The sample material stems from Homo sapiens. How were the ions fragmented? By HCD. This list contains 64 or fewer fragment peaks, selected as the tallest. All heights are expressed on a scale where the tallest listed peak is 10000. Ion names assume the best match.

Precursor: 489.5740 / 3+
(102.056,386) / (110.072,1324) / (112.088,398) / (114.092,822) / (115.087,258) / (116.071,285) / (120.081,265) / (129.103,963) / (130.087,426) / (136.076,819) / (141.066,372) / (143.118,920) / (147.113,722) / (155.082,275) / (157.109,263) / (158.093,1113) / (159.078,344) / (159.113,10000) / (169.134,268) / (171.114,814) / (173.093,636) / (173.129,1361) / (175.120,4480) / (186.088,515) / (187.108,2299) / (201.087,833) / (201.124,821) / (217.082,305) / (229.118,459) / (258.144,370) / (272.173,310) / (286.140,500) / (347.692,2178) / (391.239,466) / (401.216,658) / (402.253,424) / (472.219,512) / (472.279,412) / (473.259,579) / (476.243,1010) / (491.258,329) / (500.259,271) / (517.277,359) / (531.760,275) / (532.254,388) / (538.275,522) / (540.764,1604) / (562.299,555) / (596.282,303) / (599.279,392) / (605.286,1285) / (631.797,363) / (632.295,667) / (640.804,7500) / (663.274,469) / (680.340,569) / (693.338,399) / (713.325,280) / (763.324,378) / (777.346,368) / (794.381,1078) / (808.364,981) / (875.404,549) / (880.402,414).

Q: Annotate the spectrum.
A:
| m/z | ion |
|---|---|
| 102.056 | imm(E) |
| 110.072 | imm(H) |
| 112.088 | imm(R-NH3) |
| 143.118 | internal VA-CO |
| 157.109 | y1-H2O |
| 158.093 | y1-NH3 |
| 159.113 | a2 |
| 171.114 | internal VA |
| 173.093 | internal AE-CO |
| 175.120 | y1 |
| 187.108 | b2 |
| 201.087 | internal AE |
| 258.144 | b3 |
| 347.692 | y5²⁺ |
| 401.216 | y3 |
| 476.243 | y8²⁺ |
| 531.760 | y9-H2O²⁺ |
| 532.254 | y9-NH3²⁺ |
| 538.275 | y4 |
| 540.764 | y9²⁺ |
| 596.282 | y10-H2O²⁺ |
| 605.286 | y10²⁺ |
| 631.797 | y11-H2O²⁺ |
| 632.295 | y11-NH3²⁺ |
| 640.804 | y11²⁺ |

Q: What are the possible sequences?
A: {"SVAEEAADRHPER": "secure"}

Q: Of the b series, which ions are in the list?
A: b2 and b3.

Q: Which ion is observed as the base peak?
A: Identity of m/z 159.113: a2 - the first 2 residues (SV), charge 1+, minus CO.

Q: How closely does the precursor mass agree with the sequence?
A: The computed m/z is 489.5709; the error is therefore +6.3 ppm.

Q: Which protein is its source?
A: Coiled-coil domain-containing protein 124 (CCDC124, Q96CT7), residues 155 to 167.